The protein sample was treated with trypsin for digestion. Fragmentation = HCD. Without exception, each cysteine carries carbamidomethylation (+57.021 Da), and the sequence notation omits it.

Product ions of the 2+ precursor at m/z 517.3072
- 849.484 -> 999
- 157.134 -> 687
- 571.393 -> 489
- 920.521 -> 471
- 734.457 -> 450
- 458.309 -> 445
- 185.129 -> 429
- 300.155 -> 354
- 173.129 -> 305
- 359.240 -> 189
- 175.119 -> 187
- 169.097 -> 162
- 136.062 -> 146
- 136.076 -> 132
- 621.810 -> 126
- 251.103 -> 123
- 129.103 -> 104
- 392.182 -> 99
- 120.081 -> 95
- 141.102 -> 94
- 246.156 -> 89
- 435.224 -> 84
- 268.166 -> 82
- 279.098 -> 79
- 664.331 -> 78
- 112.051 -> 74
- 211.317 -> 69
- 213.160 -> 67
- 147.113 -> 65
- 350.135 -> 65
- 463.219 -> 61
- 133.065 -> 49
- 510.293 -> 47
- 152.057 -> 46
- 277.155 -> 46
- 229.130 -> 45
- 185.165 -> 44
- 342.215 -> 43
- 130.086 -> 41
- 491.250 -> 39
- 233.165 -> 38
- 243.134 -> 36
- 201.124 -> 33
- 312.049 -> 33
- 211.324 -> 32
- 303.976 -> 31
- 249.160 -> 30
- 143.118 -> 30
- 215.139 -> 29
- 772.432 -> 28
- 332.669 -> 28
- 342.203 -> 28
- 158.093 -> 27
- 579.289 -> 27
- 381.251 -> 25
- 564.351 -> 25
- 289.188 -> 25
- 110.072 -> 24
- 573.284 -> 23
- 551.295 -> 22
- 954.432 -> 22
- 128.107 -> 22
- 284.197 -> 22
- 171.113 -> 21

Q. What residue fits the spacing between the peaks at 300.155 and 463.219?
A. The interval measures 163.064 and matches tyrosine (Y), residue mass 163.063.

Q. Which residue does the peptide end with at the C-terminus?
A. Arginine, written R.

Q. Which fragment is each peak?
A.
175.119  y1+
246.156  y2+
359.240  y3+
458.309  y4+
571.393  y5+
734.457  y6+
849.484  y7+
920.521  y8+
185.129  b2+
300.155  b3+
463.219  b4+
158.093  y1-NH3+
229.130  y2-NH3+
342.215  y3-NH3+
157.134  a2+
435.224  a4+
185.165  internal LV-CO
213.160  internal LV
249.160  internal YL-CO
251.103  internal DY-CO
277.155  internal YL
279.098  internal DY
284.197  internal VLA
350.135  internal ADY
392.182  internal DYL
491.250  internal DYLV
136.076  imm. Y

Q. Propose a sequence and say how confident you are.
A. LADYLVLAR
Conf.: 99%

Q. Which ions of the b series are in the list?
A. b2, b3 and b4.

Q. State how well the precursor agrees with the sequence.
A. The calculated m/z is 517.3057, so the error is +3.0 ppm.